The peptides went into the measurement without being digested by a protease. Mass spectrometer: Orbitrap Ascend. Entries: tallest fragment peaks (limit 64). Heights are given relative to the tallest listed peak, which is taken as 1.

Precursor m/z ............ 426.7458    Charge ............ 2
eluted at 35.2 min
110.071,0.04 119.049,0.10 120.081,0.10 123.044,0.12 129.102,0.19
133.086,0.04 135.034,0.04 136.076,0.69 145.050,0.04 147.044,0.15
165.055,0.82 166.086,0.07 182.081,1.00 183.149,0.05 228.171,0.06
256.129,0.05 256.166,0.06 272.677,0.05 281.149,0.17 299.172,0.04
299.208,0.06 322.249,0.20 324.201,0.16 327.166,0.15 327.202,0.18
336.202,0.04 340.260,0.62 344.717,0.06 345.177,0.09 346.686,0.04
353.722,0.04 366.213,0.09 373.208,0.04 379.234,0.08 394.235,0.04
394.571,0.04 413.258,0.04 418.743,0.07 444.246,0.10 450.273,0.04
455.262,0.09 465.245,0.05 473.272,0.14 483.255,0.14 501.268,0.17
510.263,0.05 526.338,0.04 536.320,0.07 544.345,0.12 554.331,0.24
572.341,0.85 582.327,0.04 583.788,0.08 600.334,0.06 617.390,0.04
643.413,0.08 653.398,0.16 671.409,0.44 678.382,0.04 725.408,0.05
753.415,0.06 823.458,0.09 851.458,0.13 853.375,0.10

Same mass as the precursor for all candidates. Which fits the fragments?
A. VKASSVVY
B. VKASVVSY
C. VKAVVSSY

A, i.e. VKASSVVY. b and y ions matched: 8 for A, 6 for B and 6 for C.

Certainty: 99%
Interpreted peaks:
- immonium Y, 136.076
- y1, 182.081
- b2, 228.171
- y2, 281.149
- b3, 299.208
- b7-18^2, 327.202
- ASSV internal, 345.177
- SSVV internal, 373.208
- b5-18, 455.262
- b5, 473.272
- a6, 544.345
- b6-18, 554.331
- b6, 572.341
- a7, 643.413
- b7-18, 653.398
- b7, 671.409
- y7, 753.415